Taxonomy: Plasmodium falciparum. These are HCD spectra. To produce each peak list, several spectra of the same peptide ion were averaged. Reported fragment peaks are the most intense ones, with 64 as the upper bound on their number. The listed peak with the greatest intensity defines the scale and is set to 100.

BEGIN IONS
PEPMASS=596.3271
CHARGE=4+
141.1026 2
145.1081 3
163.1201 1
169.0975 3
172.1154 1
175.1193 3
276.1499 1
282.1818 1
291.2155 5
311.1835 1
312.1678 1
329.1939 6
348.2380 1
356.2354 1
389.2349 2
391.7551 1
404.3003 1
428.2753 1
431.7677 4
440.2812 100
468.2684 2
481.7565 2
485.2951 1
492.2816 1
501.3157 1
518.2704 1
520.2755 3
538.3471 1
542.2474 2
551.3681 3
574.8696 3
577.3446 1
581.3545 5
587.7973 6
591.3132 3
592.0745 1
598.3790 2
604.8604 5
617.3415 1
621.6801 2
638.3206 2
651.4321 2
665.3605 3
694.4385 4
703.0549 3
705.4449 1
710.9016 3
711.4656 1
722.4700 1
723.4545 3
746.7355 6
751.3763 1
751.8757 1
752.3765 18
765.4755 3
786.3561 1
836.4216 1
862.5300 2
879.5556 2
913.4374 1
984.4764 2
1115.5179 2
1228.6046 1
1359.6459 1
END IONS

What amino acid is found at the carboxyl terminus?
Residue: arginine (R).

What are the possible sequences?
- (+144.10)-MIMATNRPDTLDPALLRPGR, probability 0.99

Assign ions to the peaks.
175.12  y1
329.19  y3
485.30  y4
598.38  y5
711.47  y6
356.24  y6++
391.76  y7++
879.56  y8
440.28  y8++
604.86  y11++
710.90  y13++
621.68  y17+++
665.36  y18+++
703.05  y19+++
276.15  b1
389.23  b2
520.28  b3
591.31  b4
481.76  b7++
587.80  b9++
638.32  b10++
752.38  b12++
836.42  b14++
311.18  y3-H2O
312.17  y3-NH3
468.27  y4-NH3
581.35  y5-NH3
694.44  y6-NH3
765.48  y7-NH3
862.53  y8-NH3
431.77  y8-NH3++
492.28  a3
592.07  precursor-NH3++++
141.10  internal-PA-CO
169.10  internal-PA
282.18  internal-PAL
542.25  internal-PDTLD
551.37  internal-PALLR
145.11  cleaved tag

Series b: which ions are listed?
b1, b2, b3, b4, b7, b9, b10, b12 and b14.

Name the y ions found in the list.
y1, y3, y4, y5, y6, y7, y8, y11, y13, y17, y18 and y19.

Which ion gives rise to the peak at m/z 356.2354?
Identity of m/z 356.2354: y6++ - the last 6 residues (LLRPGR), charge 2+.